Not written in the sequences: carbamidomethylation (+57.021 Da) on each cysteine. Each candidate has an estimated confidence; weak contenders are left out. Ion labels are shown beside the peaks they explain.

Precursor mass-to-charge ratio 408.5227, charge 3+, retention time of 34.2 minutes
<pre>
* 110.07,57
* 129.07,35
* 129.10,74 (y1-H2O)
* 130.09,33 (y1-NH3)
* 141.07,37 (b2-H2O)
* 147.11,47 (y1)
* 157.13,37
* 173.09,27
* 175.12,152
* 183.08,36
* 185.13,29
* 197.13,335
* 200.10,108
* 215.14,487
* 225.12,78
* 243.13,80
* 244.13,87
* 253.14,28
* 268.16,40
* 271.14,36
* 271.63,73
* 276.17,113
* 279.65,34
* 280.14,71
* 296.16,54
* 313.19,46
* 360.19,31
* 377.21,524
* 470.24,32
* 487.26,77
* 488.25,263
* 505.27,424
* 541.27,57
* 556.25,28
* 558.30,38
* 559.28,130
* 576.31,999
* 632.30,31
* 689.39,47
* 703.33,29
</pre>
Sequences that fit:
- GTDCDKEALSK	60%

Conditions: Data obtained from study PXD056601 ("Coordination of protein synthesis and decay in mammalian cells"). Taxon: Mus musculus. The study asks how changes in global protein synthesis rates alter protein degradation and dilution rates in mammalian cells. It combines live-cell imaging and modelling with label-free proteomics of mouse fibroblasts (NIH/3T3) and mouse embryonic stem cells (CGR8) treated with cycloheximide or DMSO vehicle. The proteins underwent trypsin digestion. Fragmentation by HCD; spectra measured on Orbitrap Exploris 480.